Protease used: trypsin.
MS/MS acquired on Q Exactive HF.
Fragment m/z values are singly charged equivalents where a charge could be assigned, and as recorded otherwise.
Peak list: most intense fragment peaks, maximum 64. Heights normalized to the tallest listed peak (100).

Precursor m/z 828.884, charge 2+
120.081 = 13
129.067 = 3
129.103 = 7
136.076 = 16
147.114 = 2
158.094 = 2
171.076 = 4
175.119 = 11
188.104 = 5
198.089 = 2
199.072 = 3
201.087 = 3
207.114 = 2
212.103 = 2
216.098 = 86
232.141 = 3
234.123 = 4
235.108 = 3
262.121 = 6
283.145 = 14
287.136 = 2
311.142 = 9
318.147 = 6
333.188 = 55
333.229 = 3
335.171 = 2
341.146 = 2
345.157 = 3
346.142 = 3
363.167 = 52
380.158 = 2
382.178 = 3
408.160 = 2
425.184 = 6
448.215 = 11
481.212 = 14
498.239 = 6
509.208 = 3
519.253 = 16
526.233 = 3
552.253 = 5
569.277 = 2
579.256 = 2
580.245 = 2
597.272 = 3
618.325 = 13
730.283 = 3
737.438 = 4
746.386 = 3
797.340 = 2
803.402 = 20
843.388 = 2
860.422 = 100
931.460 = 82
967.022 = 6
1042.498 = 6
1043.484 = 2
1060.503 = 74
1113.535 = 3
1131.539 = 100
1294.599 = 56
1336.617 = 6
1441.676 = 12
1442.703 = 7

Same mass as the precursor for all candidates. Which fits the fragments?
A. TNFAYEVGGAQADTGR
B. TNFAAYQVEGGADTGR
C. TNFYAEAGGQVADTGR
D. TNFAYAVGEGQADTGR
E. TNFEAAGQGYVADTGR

C: TNFYAEAGGQVADTGR. Count the b and y ions that match: 12 for A, 9 for B, 19 for C, 11 for D and 10 for E.

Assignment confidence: 0.99
Interpreted peaks: 120.08 [imm(F)], 129.07 [internal AG], 136.08 [imm(Y)], 158.09 [y1-NH3], 175.12 [y1], 188.10 [a2], 198.09 [b2-H2O], 199.07 [b2-NH3], 201.09 [internal AE], 207.11 [internal YA-CO], 216.10 [b2], 232.14 [y2], 234.12 [internal NF-CO], 235.11 [internal YA], 262.12 [internal NF], 283.15 [internal FY-CO], 311.14 [internal FY], 333.19 [y3], 335.17 [a3], 345.16 [b3-H2O], 346.14 [b3-NH3], 363.17 [b3], 382.18 [internal FYA], 425.18 [internal NFY], 448.22 [y4], 498.24 [a4], 509.21 [b4-NH3], 519.25 [y5], 526.23 [b4], 579.26 [b5-H2O], 580.25 [b5-NH3], 597.27 [b5], 618.33 [y6], 746.39 [y7], 797.34 [b7], 803.40 [y8], 860.42 [y9], 931.46 [y10], 1042.50 [y11-H2O], 1043.48 [y11-NH3], 1060.50 [y11], 1113.54 [y12-H2O], 1131.54 [y12], 1294.60 [y13], 1441.68 [y14]